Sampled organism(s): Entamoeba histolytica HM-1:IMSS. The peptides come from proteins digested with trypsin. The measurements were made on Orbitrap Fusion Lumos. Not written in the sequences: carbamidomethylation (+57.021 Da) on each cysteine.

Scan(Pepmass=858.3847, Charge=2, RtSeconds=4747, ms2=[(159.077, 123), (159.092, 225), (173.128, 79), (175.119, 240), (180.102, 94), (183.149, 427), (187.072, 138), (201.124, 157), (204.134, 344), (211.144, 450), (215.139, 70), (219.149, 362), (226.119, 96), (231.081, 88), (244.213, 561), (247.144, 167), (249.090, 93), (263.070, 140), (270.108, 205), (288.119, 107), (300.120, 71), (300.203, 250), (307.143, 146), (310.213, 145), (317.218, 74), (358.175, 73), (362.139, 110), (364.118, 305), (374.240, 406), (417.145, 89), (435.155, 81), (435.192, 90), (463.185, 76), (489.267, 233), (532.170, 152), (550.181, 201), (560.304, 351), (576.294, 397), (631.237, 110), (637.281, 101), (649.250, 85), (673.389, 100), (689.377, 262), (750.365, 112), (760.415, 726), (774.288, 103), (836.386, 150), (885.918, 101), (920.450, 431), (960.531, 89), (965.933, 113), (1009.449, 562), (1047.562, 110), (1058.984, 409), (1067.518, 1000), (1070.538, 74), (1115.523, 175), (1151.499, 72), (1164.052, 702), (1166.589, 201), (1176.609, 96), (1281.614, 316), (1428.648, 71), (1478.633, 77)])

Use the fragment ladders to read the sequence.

The neutral mass of the precursor (m/z 858.3847, 2+) is 1714.755 Da.

In the y series, reading runs from the C-terminus and begins at water plus a proton (19.018):
y2 204.134: +185.116 = a mass that would fit G + K
y3 317.218: +113.084 = L/I
y4 374.240: +57.022 = G
y5 489.267: +115.027 = D
y6 560.304: +71.037 = A
y7 673.389: +113.085 = L/I
y8 760.415: +87.026 = S
y9 920.450: +160.035 = C(+57.02)
y10 1067.518: +147.068 = F
y11 1166.589: +99.071 = V
y12 1281.614: +115.025 = D
y13 1428.648: +147.034 = M(+15.99)
Remainder from the last y ion to MH+: 287.11 = a mass that would fit T + W

b ladder as read from the N-terminus, with a proton (1.007) as the base:
b? 187.072: +186.065 = a mass that would fit W, or A + D, or E + G
b? 288.119: +101.047 = T
b? 435.155: +147.036 = M(+15.99)
b? 550.181: +115.026 = D
b? 649.250: +99.069 = V

Reading, N- to C-terminus: [186.065 Da]TM(+15.99)DVFCSLADGL[185.116 Da] (unresolved stretches are given as masses). Each L may be isoleucine.

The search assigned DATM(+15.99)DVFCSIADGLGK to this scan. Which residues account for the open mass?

186.065 Da is DA, whose residues add up to 186.064.
185.116 Da is GK, whose residues add up to 185.116.
The peptide's calculated mass is 1714.754 Da.

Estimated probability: 0.99
Peak assignments:
- a2, 159.077
- internal-SI-CO, 173.128
- b2, 187.072
- internal-SI, 201.124
- y2, 204.134
- internal-VF-CO, 219.149
- internal-TM(+15.99)-H2O, 231.081
- internal-VF, 247.144
- internal-TM(+15.99), 249.090
- internal-M(+15.99)D, 263.070
- b3-H2O, 270.108
- b3, 288.119
- y3, 317.218
- internal-M(+15.99)DV, 362.139
- internal-TM(+15.99)D, 364.118
- y4, 374.240
- b4-H2O, 417.145
- b4, 435.155
- internal-TM(+15.99)DV, 463.185
- y5, 489.267
- b5-H2O, 532.170
- b5, 550.181
- y6, 560.304
- b6-H2O, 631.237
- b6, 649.250
- y7, 673.389
- y8, 760.415
- y9, 920.450
- y10, 1067.518
- y11, 1166.589
- y12, 1281.614
- y13, 1428.648